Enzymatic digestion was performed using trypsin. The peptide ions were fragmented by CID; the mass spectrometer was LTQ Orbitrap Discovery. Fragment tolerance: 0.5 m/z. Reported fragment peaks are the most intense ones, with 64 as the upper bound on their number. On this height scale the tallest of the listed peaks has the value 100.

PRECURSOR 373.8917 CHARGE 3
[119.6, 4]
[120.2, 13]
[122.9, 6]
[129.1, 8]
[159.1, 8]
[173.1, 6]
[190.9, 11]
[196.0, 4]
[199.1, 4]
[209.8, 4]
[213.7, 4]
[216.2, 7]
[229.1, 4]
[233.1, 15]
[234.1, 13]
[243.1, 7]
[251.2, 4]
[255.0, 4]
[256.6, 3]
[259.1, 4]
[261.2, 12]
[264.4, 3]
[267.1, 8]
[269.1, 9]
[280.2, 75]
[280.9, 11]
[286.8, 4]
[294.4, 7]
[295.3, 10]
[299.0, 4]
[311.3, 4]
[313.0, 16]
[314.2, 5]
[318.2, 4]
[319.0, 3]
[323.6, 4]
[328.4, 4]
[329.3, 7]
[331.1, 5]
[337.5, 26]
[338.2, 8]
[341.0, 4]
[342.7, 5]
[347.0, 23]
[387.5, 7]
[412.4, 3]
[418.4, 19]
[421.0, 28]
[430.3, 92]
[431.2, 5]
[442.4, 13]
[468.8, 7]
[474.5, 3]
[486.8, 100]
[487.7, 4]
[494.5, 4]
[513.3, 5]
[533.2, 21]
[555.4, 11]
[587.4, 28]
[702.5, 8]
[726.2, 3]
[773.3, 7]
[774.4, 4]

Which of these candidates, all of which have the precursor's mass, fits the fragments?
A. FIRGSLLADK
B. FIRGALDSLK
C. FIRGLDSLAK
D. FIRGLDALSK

Best fit: D
Match counts for b and y ions: 9 for A, 10 for B, 14 for C and 17 for D.

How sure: 99%
Peak assignments: 120.2 -> imm(F), 129.1 -> y1-H2O+, 216.2 -> y2-H2O+, 233.1 -> a2+, 243.1 -> b2-H2O+, 261.2 -> b2+, 267.1 -> y5++, 347.0 -> y3+, 418.4 -> y4+, 430.3 -> y8++, 486.8 -> y9++, 533.2 -> y5+, 587.4 -> b5+, 702.5 -> b6+, 773.3 -> b7+, 774.4 -> b7+ isotope